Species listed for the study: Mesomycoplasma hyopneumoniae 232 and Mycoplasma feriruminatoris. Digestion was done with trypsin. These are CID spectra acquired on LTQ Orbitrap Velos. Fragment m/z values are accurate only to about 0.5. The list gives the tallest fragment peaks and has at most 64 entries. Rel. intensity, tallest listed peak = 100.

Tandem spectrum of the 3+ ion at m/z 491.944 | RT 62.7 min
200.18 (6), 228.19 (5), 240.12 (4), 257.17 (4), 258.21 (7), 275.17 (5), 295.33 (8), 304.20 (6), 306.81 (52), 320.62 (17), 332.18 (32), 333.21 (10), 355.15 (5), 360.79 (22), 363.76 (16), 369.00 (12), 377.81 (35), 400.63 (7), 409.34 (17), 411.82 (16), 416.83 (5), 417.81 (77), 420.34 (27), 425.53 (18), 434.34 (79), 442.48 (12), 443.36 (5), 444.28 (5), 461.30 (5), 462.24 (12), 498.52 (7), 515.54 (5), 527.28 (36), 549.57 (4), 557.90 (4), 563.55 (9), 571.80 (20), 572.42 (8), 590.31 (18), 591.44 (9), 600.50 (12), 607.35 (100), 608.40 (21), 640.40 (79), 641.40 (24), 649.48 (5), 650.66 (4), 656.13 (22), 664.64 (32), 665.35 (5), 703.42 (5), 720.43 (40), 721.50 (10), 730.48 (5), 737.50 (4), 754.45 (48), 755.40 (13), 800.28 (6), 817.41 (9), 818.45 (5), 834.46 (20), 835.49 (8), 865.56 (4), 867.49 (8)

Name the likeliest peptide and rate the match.
IRAEGINLQFGQK (high, 99%)

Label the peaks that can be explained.
275.17 is y2 | 332.18 is y3 | 240.12 is y4++ | 607.35 is y5 | 304.20 is y5++ | 720.43 is y6 | 360.79 is y6++ | 834.46 is y7 | 417.81 is y7++ | 527.28 is b5 | 640.40 is b6 | 320.62 is b6++ | 754.45 is b7 | 377.81 is b7++ | 867.49 is b8 | 434.34 is b8++ | 498.52 is b9++ | 571.80 is b10++ | 600.50 is b11++ | 664.64 is b12++ | 257.17 is y2-H2O | 258.21 is y2-NH3 | 461.30 is y4-H2O | 462.24 is y4-NH3 | 590.31 is y5-NH3 | 703.42 is y6-NH3 | 817.41 is y7-NH3 | 591.44 is y5-NH3 isotope | 608.40 is y5 isotope | 641.40 is b6 isotope | 721.50 is y6 isotope | 755.40 is b7 isotope | 818.45 is y7-NH3 isotope | 835.49 is y7 isotope

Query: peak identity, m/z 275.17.
m/z 275.17 is y2: the last 2 residues (QK), charge 1+.

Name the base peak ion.
At m/z 607.35: y5, corresponding to the last 5 residues (QFGQK), charge 1+.